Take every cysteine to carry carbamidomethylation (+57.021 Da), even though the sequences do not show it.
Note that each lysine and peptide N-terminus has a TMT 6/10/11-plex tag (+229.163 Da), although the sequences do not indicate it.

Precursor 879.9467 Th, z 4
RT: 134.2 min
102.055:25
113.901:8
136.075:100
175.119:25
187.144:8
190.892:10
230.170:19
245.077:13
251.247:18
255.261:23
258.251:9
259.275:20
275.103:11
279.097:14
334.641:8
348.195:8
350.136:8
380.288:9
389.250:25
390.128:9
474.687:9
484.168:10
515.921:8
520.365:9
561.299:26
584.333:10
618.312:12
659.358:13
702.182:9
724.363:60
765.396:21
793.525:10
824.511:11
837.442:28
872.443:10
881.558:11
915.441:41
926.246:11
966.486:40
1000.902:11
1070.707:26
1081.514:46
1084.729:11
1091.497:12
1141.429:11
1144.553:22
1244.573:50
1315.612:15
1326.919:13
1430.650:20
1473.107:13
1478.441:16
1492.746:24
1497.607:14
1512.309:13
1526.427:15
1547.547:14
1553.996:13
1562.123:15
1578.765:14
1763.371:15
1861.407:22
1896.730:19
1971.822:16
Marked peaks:
- y1, 175.119
- y3, 389.250
- y5, 561.299
- y6, 724.363
- y7, 837.442
- y8, 966.486
- y9, 1081.514
- y10, 1244.573
- y11, 1315.612
- y12, 1430.650
- b5, 1070.707
- internal YDA, 350.136
- Imm-E, 102.055
- Imm-Y, 136.075
- whole tag, 230.170
Proposed peptides:
1) KVIRDPNQADAGAEYDAYDEIYGDTIR, 0.90
PTMs: only the fixed ones
Chemical formula: C148[13C]8H240N38[15N]2O52
Monoisotopic mass: 3515.7574 Da
Intensity explained: 43%
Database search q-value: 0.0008
Protein's organism: Mytilus galloprovincialis
Precursor neutral mass: 3515.758 Da

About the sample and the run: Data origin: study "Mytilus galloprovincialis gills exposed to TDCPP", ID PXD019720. Sampled organism(s): Mytilus galloprovincialis. Peptides were produced with trypsin as the protease. Instrument | LTQ Orbitrap Elite.